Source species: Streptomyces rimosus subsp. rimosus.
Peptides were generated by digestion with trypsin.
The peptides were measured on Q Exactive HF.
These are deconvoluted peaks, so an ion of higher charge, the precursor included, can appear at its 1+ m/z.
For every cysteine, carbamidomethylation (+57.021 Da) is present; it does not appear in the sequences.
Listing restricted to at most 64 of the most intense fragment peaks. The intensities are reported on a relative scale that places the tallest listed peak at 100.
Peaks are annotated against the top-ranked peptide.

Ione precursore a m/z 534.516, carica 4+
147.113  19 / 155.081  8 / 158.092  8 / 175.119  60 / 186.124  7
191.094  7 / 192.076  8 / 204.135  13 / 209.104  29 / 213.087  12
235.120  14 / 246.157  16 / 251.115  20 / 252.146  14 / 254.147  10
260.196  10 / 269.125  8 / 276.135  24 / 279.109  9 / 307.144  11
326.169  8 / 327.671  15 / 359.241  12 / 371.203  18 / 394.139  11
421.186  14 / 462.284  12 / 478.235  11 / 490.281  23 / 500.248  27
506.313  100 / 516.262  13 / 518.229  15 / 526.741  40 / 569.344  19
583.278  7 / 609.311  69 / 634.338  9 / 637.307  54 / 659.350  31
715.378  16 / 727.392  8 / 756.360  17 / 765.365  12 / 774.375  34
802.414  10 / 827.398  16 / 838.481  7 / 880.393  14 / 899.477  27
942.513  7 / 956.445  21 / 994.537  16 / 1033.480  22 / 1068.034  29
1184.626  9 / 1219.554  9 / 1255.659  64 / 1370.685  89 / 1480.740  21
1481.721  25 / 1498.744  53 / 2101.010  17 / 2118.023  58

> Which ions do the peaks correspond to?
* 158.092 = y1-NH3
* 175.119 = y1
* 371.203 = b3
* 500.248 = b4
* 609.311 = a5
* 634.338 = y5
* 637.307 = b5
* 765.365 = b6
* 880.393 = b7
* 899.477 = y8
* 1184.626 = y10
* 1219.554 = b10-NH3
* 1255.659 = y11
* 1370.685 = y12
* 1480.740 = y13-H2O
* 1481.721 = y13-NH3
* 1498.744 = y13

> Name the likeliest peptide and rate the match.
1) VRDEHQDAERPPACSLVR: 0.99

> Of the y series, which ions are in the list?
y1, y5, y8, y10, y11, y12 and y13.

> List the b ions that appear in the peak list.
b3, b4, b5, b6 and b7.

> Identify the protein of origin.
Enamine/imine deaminase (yabJ5, A0ABY3ZF08), residues 91 to 108.

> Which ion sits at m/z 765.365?
m/z 765.365 is assigned as b6, that is, the first 6 residues (VRDEHQ), charge 1+.